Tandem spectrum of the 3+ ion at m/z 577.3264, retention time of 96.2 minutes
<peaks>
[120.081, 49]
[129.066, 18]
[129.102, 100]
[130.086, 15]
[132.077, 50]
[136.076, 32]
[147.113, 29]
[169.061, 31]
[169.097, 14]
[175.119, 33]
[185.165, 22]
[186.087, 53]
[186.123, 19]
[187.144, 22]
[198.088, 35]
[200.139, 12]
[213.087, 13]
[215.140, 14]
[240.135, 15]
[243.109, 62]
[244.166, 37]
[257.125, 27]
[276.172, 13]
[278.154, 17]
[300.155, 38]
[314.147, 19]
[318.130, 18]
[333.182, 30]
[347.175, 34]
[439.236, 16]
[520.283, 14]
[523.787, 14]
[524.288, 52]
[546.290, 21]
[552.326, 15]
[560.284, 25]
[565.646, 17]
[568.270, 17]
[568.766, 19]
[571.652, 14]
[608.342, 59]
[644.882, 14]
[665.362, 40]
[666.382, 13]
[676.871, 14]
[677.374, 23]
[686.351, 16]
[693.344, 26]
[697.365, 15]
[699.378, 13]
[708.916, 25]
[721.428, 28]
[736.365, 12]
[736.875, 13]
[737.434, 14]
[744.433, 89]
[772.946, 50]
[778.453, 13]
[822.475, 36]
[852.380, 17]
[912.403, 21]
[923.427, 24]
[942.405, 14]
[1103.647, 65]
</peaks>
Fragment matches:
ion	m/z
y(1)-H2O	129.102
y(10)	1103.647
y(5)	608.342
b(2)	186.087
y(14)++	772.946
immonium F	120.081
int(IGE)	300.155
y(7)	822.475
b(2)-NH3	169.061
y(1)	147.113
y(6)	721.428
b(3)	257.125
y(12)++	708.916
b(4)	314.147
y(10)++	552.326
y(1)-NH3	130.086
y(13)++	737.434
parent-NH3+++	571.652
y(11)++	644.882
Suggested sequence: GQAGQK[+57.0215]PALTIGEFKK (probable, 90%)
Error: +2.9 ppm
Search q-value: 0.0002
Precursor neutral mass: 1728.957 Da
Order taken from the database: G1-Q2, P7-L9, G12-K15

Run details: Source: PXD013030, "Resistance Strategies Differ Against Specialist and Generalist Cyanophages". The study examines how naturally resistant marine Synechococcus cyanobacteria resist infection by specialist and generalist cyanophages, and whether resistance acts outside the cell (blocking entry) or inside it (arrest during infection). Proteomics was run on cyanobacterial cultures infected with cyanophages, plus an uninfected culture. Experimental condition: organism: Synechococcus; treatment: cyanophage infection. The enzyme used for digestion was trypsin. The fragmentation method was HCD, and the measurements were made on Q Exactive.